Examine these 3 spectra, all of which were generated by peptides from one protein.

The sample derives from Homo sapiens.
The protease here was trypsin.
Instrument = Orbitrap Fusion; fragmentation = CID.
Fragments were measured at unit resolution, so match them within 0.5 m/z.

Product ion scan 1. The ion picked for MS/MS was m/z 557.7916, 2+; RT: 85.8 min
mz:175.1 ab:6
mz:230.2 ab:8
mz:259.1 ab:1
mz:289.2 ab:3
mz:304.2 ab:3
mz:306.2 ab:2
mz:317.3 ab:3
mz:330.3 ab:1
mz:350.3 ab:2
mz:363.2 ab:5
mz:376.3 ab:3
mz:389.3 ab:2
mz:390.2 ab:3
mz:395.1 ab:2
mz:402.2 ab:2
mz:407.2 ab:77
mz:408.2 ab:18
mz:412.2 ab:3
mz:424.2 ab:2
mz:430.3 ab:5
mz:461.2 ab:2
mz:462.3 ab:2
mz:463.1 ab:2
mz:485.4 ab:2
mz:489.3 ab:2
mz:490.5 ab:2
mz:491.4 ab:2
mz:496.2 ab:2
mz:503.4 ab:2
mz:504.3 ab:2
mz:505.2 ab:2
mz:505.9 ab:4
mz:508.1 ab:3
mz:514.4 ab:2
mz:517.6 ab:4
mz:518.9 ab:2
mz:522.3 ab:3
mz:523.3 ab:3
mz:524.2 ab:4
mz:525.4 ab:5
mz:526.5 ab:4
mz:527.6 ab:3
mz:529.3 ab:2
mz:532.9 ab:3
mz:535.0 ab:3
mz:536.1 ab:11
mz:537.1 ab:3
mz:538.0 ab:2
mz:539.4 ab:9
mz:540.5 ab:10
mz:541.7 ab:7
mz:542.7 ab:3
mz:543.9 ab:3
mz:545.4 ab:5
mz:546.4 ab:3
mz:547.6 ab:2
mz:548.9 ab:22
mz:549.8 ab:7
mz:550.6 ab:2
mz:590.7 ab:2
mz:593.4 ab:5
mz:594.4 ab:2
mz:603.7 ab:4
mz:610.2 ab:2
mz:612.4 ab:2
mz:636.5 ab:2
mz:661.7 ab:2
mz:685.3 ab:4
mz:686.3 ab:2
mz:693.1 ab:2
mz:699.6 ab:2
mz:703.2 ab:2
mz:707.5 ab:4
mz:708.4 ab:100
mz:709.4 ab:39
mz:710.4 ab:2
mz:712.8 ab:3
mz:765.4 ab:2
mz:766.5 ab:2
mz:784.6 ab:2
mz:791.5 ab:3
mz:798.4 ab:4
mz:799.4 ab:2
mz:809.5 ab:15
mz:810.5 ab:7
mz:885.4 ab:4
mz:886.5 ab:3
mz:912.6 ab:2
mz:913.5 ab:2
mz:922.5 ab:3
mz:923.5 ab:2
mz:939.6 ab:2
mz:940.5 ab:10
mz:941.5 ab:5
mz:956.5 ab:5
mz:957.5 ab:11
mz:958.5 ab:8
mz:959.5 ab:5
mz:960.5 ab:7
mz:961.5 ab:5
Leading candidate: [TMT6plex]-SIYDTMR, probability 99%
Assignments: y1 +R (175.1); y3 +TM (407.2); y4 +D (522.3); y5 +Y (685.3); y6 +I (798.4); b1 +[TMT6plex]-S (317.3); b2 +I (430.3); b3 +Y (593.4); b4 +D (708.4); b5 +T (809.5); b6 +M (940.5); y3-H2O (389.3); y3-NH3 (390.2); y4-NH3 (505.2); b2-H2O (412.2); b5-H2O (791.5); b6-H2O (922.5); p-H2O^2 (548.9); y3 13C (408.2); b3 13C (594.4); y5 13C (686.3); b4 13C (709.4); y6 13C (799.4); b5 13C (810.5); b6-H2O 13C (923.5); b6 13C (941.5)

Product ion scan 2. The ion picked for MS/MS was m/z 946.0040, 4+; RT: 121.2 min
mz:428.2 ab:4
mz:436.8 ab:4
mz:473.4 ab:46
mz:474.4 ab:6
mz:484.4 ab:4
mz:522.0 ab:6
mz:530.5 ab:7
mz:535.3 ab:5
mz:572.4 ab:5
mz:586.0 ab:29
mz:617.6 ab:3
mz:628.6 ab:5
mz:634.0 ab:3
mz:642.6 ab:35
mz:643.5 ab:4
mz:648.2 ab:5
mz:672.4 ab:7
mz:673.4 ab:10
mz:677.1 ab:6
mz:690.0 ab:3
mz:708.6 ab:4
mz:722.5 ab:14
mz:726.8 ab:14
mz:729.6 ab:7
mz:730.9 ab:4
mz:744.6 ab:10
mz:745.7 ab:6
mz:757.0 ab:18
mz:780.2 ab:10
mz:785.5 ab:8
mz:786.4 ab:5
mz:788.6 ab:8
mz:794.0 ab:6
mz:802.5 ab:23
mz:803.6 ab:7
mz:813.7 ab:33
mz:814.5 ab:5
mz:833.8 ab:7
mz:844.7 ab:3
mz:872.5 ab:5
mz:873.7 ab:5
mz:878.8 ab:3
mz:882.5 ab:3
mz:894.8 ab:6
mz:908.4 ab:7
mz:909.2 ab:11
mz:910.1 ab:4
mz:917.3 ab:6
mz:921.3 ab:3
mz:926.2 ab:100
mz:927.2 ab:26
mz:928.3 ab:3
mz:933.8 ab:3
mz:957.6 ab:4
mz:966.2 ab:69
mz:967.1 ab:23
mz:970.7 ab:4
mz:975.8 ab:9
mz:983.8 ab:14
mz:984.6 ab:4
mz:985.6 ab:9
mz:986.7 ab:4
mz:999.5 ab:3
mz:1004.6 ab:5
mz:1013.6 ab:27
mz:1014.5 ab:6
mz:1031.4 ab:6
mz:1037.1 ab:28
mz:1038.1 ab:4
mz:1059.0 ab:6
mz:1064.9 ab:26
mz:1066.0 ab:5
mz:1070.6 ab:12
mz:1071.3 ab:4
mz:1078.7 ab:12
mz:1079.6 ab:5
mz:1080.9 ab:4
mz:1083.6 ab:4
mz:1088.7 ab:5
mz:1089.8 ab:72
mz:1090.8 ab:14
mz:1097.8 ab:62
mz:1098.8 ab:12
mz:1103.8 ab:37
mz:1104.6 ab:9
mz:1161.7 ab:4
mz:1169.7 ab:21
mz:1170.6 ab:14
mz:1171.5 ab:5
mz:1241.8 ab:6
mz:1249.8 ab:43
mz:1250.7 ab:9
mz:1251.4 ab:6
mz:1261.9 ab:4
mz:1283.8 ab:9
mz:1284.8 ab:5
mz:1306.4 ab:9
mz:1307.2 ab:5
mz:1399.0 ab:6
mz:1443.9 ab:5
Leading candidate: [TMT6plex]-TFGHLSLGQIC[Carbamidomethyl]C[Carbamidomethyl]PDDPQPAK[TMT6plex]DQLATVPK[TMT6plex], probability 99%
Assignments: y2 +PK[TMT6plex] (473.4); y3 +V (572.4); y4 +T (673.4); y5 +A (744.6); y11^2 (813.7); y13^2 +PQ (926.2); y14^2 +D (983.8); y16^2 +PD (1089.8); y17^2 +C[Carbamidomethyl] (1169.7); y17^3 (780.2); y18^2 +C[Carbamidomethyl] (1249.8); y19^2 +I (1306.4); b3 +[TMT6plex]-TFG (535.3); b4 +H (672.4); b5 +L (785.5); b6 +S (872.5); b9^2 +LGQ (586.0); b10 +I (1283.8); b10^2 (642.6); b11 +C[Carbamidomethyl] (1443.9); b11^2 (722.5); b12^2 +C[Carbamidomethyl] (802.5); b15^2 +PDD (966.2); b17^2 +PQ (1078.7); b22^3 (975.8); b24^3 +LA (1037.1); b26^3 +TV (1103.8); y7 or b7 (985.6); y2 13C (474.4); y5 13C (745.7); b5 13C (786.4); b10 13C (1284.8)

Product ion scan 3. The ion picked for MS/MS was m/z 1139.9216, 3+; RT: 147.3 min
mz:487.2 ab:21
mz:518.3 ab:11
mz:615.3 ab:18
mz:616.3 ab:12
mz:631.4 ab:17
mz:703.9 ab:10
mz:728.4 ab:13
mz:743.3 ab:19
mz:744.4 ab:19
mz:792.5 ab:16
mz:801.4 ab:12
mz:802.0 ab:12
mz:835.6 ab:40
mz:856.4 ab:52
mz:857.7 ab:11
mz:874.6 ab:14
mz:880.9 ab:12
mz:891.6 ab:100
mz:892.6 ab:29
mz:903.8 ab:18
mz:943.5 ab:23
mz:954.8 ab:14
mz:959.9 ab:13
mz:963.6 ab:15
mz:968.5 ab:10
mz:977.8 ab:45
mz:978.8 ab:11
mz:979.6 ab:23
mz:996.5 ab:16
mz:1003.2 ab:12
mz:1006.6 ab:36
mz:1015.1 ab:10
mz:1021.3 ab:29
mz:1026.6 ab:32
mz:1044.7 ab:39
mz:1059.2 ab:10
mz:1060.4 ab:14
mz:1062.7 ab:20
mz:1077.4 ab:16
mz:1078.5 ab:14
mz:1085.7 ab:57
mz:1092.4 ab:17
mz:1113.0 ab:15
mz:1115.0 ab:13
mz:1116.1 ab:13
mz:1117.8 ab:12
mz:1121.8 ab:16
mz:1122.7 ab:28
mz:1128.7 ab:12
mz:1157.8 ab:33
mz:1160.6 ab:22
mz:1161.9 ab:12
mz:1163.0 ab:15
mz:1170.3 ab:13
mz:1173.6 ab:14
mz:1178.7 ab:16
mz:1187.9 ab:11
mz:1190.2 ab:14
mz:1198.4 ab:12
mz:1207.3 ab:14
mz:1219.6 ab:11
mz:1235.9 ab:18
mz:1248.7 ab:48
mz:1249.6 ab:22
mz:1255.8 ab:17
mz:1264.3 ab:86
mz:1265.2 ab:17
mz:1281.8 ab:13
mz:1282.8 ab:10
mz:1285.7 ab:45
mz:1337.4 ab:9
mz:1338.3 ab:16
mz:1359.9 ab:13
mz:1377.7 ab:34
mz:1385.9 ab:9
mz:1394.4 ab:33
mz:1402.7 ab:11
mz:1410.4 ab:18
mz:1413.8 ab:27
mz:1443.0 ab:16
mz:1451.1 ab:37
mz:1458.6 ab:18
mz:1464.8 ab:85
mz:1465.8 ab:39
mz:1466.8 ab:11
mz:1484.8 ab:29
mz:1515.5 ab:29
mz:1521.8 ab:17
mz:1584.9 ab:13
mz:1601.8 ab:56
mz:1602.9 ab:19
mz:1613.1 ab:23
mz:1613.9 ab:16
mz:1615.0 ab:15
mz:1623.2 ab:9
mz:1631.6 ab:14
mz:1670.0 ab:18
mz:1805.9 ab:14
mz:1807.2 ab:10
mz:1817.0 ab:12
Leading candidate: [TMT6plex]-EQQLQSTLQQAQGFHSEIEDFLLELTR, probability 99%
Assignments: y4 (518.3); y5 +L (631.4); y6 +L (744.4); y7 +F (891.6); y8 +D (1006.6); y10 +IE (1248.7); y11 +E (1377.7); y12 +S (1464.8); y13 +H (1601.8); y13^2 (801.4); y15 +GF (1805.9); y15^2 (903.8); y17^2 +AQ (1003.2); y20^2 +LQQ (1187.9); y22^2 +ST (1281.8); y24^2 +LQ (1402.7); b2 +[TMT6plex]-EQ (487.2); b3 +Q (615.3); b4 +L (728.4); b5 +Q (856.4); b6 +S (943.5); b8 +TL (1157.8); b9 +Q (1285.7); b10 +Q (1413.8); b11 +A (1484.8); b13^2 +QG (835.6); b14 +F (1817.0); b15^2 +H (977.8); b16^2 +S (1021.3); b17^2 +E (1085.7); b20^2 +IED (1264.3); b22^2 +FL (1394.4); b23^2 +L (1451.1); b24^2 +E (1515.5); b7-H2O (1026.6); a12 or y13-NH3 (1584.9); y7 13C (892.6); y10 13C (1249.6); y12 13C (1465.8); y13 13C (1602.9)

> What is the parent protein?
Microtubule-actin cross-linking factor 1, isoforms 6/7 (MACF1, O94854).